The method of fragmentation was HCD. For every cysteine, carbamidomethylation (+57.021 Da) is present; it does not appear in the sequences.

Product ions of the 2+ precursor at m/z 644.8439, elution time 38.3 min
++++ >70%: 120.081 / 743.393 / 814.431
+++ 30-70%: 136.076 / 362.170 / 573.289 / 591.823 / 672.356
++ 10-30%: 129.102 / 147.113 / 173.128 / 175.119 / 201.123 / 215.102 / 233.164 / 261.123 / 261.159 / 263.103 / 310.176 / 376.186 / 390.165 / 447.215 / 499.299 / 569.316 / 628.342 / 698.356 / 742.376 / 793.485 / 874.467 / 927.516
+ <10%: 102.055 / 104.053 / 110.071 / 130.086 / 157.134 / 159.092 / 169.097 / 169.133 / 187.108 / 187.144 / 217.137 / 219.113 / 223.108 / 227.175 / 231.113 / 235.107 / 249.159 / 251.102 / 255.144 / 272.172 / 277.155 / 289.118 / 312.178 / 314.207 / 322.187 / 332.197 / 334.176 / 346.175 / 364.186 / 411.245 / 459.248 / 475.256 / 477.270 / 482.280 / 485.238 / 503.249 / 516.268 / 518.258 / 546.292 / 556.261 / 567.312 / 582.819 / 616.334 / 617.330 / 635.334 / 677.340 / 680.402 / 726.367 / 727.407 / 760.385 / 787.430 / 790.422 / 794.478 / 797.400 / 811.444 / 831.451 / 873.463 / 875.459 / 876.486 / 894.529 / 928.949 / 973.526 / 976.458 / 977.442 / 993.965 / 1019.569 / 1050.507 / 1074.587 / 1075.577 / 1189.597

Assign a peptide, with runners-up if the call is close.
- VDFLAAVGGHFR - 99%

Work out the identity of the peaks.
110.07 → imm. H
120.08 → imm. F
175.12 → y(1)
187.11 → a(2)
215.10 → b(2)
233.16 → internal-FL-CO
235.11 → internal-DF-CO
261.16 → internal-FL
263.10 → internal-DF
322.19 → y(2)
332.20 → internal-FLA
334.18 → a(3)
362.17 → b(3)
376.19 → internal-DFL
459.25 → y(3)
475.26 → b(4)
516.27 → y(4)
546.29 → b(5)
556.26 → y(5)-NH3
573.29 → y(5)
617.33 → b(6)
672.36 → y(6)
726.37 → y(7)-NH3
743.39 → y(7)
797.40 → y(8)-NH3
814.43 → y(8)
927.52 → y(9)
1074.59 → y(10)

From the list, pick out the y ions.
y1, y2, y3, y4, y5, y6, y7, y8, y9 and y10.

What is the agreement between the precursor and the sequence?
The theoretical value, m/z 644.8435, yields a relative error of +0.7 ppm.

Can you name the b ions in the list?
b2, b3, b4, b5 and b6.

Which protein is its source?
Tyrosine--tRNA ligase, mitochondrial (YARS2, Q9Y2Z4), residues 183 to 194.